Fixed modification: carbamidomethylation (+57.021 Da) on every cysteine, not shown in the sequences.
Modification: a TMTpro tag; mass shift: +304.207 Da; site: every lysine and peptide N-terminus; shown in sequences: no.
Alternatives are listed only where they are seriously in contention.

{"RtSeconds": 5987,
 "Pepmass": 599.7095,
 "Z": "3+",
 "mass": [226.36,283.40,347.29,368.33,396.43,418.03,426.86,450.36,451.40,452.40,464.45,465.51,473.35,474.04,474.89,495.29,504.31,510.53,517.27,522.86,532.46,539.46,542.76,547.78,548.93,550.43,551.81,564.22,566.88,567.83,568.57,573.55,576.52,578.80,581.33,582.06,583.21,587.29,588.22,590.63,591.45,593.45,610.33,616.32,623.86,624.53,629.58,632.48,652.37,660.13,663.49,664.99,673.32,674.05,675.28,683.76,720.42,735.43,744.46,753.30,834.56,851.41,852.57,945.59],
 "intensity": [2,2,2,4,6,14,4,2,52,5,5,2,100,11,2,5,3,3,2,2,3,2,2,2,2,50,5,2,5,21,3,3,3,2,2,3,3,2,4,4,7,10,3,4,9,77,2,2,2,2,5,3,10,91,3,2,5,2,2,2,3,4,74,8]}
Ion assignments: 473.35 [y6++], 674.05 [b10++], 624.53 [b9++], 852.57 [b5], 451.40 [y1], 550.43 [y2], 567.83 [b8++], 418.03 [b5-H2O++], 945.59 [y6], 663.49 [y3], 720.42 [y4], 452.40 [y1 isotope], 426.86 [b5++], 573.55 [y8++], 834.56 [b5-H2O], 735.43 [b4-H2O]
Possible sequences:
1. SFLTVPQGLVK, secure, 99%
Theoretical neutral mass: 1796.1057 Da; Intensity explained: 75%; Backbone bonds with an ion: 6 of 10; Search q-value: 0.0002; From protein: Glomulin (GLMN, Q92990); Observed mass: 1796.107 Da

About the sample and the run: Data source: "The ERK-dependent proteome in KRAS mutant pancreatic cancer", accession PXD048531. The biological material was derived from Homo sapiens. The study maps ERK-dependent protein and phosphosite changes in KRAS mutant pancreatic cancer cell lines treated with the selective ERK1/2 inhibitor SCH772984 or DMSO for 1 and 24 h. Each cell line forms one TMTpro 16-plex set (quadruplicates per condition and time), fractionated by high-pH reversed phase and analysed for global proteome and Fe-NTA/TiO2-enriched phosphoproteome. Experimental condition: material: cultured cells; health: pancreatic ductal adenocarcinoma (KRAS mutant); extract: total peptides (global proteome); multiplexed conditions: SCH772984 1 uM vs vehicle (DMSO), 1 h and 24 h; fraction: 8. Proteins were digested with trypsin. The mass spectrometer used was Orbitrap Fusion Lumos, with CID as the fragmentation method. The fragment scans are low resolution (about ±0.5 m/z).